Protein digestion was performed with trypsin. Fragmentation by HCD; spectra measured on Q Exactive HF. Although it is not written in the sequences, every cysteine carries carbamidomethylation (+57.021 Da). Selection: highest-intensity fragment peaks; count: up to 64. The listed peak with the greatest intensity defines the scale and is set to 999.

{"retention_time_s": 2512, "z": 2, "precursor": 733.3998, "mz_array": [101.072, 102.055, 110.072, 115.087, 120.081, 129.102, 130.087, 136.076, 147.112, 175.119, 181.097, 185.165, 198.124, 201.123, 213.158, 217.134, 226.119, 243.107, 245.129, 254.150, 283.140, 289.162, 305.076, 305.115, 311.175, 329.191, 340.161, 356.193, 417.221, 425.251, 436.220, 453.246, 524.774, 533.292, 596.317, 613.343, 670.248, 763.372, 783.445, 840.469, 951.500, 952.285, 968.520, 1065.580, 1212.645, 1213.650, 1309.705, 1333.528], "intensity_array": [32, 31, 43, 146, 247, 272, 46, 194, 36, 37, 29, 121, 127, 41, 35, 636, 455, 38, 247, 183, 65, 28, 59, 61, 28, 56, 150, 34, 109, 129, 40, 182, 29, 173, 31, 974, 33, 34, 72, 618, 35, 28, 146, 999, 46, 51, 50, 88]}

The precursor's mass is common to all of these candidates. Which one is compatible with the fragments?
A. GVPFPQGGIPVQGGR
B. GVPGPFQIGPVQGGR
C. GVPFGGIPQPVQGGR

Answer: A

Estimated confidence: 99%
Fragment annotation:
175.12,y1
289.16,y3
417.22,y4
613.34,y6
783.45,y8
840.47,y9
968.52,y10
1065.58,y11
533.29,y11++
1212.65,y12
1309.71,y13
254.15,b3
596.32,y6-NH3
951.50,y10-NH3
129.10,a2
198.12,internal PQ-CO
217.13,internal PF-CO
226.12,internal PQ
243.11,internal QGG
245.13,internal PF
283.14,internal PQG
340.16,internal PQGG
356.19,internal QGGI
453.25,internal PQGGI
101.07,immonium Q
120.08,immonium F
1213.65,y12 M+1